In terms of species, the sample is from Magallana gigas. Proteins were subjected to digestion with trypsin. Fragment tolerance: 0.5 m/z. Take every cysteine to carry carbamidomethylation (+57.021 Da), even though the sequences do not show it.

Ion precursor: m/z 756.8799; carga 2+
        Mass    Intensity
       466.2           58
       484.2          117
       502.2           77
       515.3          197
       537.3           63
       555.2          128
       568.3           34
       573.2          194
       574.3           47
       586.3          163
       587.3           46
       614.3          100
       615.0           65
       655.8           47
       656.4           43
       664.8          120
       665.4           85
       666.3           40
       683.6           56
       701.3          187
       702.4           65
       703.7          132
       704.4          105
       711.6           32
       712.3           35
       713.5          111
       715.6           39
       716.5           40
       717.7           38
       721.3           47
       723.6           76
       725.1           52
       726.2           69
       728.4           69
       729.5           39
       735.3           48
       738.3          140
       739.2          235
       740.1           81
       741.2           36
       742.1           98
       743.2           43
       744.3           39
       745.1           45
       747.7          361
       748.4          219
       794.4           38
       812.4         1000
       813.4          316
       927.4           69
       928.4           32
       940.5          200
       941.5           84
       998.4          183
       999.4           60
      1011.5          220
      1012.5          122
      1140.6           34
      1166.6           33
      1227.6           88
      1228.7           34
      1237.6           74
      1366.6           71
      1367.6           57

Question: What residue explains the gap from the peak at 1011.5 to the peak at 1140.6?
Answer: That is a gap of 129.1, so it matches glutamate (E) (residue mass 129.0).

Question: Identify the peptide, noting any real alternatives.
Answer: {"SPTSEAKPEAPAAEK": "very high"}

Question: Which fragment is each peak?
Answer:
b5-H2O 484.2
b5 502.2
y5 515.3
b6-H2O 555.2
y6-H2O 568.3
b6 573.2
b6 isotope 574.3
y6 586.3
y6 isotope 587.3
y12²⁺ 614.3
y13²⁺ 664.8
b7 701.3
b7 isotope 702.4
y14-H2O²⁺ 704.4
y14²⁺ 713.5
parent-H2O²⁺ 747.7
y8-H2O 794.4
y8 812.4
y8 isotope 813.4
b9 927.4
b9 isotope 928.4
y9 940.5
y9 isotope 941.5
b10 998.4
b10 isotope 999.4
y10 1011.5
y10 isotope 1012.5
y11 1140.6
b12 1166.6
y12 1227.6
y12 isotope 1228.7
b13 1237.6
b14 1366.6
b14 isotope 1367.6

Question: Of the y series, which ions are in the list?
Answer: y5, y6, y8, y9, y10, y11, y12, y13 and y14.